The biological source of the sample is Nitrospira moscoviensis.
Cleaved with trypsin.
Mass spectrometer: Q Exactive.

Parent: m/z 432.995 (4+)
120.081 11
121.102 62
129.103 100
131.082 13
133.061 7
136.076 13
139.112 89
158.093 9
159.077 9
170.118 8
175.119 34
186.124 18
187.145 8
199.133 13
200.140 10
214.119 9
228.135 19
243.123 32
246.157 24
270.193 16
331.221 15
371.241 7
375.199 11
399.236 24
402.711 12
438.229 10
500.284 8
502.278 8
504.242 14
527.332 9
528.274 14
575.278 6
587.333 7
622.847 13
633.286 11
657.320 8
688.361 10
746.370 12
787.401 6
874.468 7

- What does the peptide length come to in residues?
  The peptide is 17 residues long.

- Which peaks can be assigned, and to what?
  120.081 is imm F; 131.082 is a2; 158.093 is y1-NH3; 159.077 is b2; 175.119 is y1; 331.221 is y2; 402.711 is y7^2; 438.229 is y8^2; 502.278 is y9^2; 587.333 is y11^2; 622.847 is y12^2

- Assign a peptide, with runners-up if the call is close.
  GTLNVAAVKAPGFGDRR
How sure: 99%

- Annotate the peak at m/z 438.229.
  The ion observed at m/z 438.229 is y8^2. It represents the last 8 residues (APGFGDRR), charge 2+.

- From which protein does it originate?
  Chaperonin GroEL (groEL, A0A0K2G9S5), residues 268 to 284.

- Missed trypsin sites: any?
  2 (after K9 and R16).